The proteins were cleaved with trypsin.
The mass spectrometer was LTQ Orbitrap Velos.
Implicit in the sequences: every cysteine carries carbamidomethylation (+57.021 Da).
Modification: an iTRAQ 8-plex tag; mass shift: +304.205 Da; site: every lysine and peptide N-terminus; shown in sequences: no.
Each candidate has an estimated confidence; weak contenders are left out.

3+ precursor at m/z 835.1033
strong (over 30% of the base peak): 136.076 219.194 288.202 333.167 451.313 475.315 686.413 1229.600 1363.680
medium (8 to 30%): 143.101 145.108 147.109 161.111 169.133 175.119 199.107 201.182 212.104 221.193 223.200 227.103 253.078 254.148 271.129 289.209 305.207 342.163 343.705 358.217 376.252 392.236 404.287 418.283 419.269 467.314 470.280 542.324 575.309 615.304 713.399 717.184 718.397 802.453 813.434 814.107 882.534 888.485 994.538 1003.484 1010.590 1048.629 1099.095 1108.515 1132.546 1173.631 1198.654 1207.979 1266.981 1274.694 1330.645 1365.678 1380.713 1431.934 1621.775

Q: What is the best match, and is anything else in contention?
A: AVPNPVGAYTPEDEALLESAR (confidence 99%)

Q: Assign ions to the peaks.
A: y(1)+ = 175.119; y(5)+ = 575.309; y(8)+ = 888.485; y(10)+ = 1132.546; y(11)+ = 1229.600; y(11)++ = 615.304; y(12)+ = 1330.645; y(15)+ = 1621.775; b(1)+ = 376.252; b(2)+ = 475.315; b(4)+ = 686.413; b(6)+ = 882.534; b(8)+ = 1010.590; b(10)+ = 1274.694; int(PVG) = 254.148; imm(Y) = 136.076

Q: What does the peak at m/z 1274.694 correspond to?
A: Ion b(10)+ is the peak at m/z 1274.694: the first 10 residues (AVPNPVGAYT), charge 1+.